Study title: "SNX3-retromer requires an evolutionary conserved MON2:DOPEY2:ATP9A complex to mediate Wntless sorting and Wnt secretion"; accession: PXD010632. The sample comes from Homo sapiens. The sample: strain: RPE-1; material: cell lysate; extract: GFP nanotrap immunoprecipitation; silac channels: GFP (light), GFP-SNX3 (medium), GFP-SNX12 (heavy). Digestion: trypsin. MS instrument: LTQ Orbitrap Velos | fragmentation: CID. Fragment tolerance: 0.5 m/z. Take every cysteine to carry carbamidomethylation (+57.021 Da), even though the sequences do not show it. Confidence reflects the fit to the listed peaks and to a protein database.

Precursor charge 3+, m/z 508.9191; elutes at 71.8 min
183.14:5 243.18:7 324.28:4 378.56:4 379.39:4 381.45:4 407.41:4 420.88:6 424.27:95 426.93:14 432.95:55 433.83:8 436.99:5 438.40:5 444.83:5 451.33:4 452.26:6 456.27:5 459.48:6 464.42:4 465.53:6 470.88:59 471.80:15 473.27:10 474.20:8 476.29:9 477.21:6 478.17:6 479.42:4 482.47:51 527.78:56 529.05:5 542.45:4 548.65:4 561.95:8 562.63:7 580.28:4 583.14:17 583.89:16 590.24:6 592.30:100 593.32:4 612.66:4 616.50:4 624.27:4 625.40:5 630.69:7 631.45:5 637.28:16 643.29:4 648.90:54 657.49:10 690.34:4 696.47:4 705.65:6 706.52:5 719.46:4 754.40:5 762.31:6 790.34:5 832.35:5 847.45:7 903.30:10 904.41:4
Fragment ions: no assignments
Best hit: not identified
Precursor neutral mass: 1523.735 Da